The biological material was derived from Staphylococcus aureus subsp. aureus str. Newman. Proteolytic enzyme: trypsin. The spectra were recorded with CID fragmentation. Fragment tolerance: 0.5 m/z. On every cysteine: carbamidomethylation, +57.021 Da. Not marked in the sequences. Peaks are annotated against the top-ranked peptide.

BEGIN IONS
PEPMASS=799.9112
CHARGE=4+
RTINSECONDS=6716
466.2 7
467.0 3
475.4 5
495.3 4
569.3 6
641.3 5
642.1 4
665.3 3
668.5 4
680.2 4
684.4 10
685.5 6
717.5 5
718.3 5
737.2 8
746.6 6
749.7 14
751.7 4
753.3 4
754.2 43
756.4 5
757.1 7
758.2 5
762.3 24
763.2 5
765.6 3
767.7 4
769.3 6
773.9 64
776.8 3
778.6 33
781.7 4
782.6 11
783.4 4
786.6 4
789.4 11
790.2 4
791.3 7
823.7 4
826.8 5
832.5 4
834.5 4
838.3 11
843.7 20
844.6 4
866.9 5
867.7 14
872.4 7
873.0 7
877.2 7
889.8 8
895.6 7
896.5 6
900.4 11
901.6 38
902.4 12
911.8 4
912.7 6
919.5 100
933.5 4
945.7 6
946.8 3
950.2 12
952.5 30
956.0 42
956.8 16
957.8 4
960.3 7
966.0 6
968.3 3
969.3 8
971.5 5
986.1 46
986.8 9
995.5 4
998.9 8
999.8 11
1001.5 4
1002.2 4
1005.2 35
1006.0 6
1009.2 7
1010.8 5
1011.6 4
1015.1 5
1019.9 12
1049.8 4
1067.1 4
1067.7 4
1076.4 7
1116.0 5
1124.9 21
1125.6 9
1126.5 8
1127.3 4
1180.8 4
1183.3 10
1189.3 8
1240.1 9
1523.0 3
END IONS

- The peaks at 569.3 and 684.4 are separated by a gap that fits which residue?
  The gap amounts to 115.1; the matching residue is aspartate (D) at residue mass 115.0.

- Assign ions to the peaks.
  569.3: y5+ | 684.4: y6+ +D | 762.3: y13++ | 843.7: y14++ +Y | 969.3: y16++ +NH | 1019.9: y17++ +T | 1183.3: y20++ +ITL | 789.4: y20+++ | 1240.1: y21++ +L | 901.6: y23+++ +SH | 956.0: y24+++ +Y | 1005.2: y25+++ +F | 495.3: b4+ | 832.5: b7+ +SHL | 756.4: b13++ | 838.3: b14++ +Y | 1124.9: b19++ | 1189.3: b20++ +E

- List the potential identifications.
  - SPFYSHLITLTNHYPFTLDEK[+8.0142]DATIEK[+8.0142]: 99%